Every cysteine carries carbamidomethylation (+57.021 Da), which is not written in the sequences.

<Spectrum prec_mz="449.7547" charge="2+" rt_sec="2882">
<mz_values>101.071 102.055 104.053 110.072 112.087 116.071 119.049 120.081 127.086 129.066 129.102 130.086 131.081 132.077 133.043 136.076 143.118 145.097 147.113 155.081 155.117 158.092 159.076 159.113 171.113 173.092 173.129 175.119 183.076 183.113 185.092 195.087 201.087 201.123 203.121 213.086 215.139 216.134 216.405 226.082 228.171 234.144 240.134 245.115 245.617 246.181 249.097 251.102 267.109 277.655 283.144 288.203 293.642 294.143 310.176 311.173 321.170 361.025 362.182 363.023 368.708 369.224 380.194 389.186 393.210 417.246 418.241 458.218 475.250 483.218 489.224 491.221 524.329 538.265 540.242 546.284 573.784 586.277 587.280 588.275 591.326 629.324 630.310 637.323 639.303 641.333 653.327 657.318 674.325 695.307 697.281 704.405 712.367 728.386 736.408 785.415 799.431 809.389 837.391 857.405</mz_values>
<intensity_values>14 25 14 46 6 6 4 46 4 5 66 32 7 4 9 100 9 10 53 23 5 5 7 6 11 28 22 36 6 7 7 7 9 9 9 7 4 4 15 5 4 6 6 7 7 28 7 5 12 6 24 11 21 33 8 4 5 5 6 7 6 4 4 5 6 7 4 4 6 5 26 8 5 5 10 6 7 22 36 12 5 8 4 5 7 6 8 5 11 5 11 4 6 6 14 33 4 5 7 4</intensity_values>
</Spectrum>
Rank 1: LGVT[Dehydrated]ANDVK
Estimated confidence: 0.90
Runners-up: -
Theoretical neutral mass: 897.4920 Da; Error: +3.2 ppm; Matched intensity: 22%; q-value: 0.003; Protein's organism: Homo sapiens
What each peak is: 129.102: y1-H2O, 147.113: y1, 785.415: y8, 130.086: y1-NH3, 246.181: y2, 171.113: b2, 143.118: a2, 629.324: y6, 653.327: b7, 546.284: y5, 728.386: y7, 393.210: y8^2, 475.250: y4, 458.218: y4-NH3, 228.171: y2-H2O

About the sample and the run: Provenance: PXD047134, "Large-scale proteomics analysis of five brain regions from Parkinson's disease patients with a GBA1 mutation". Sampled organism(s): Homo sapiens. Recorded for this sample: material: brain tissue; clinical group: idiopathic Parkinson's disease. Proteins were proteolysed with trypsin. Instrument and fragmentation method: Q Exactive HF, HCD.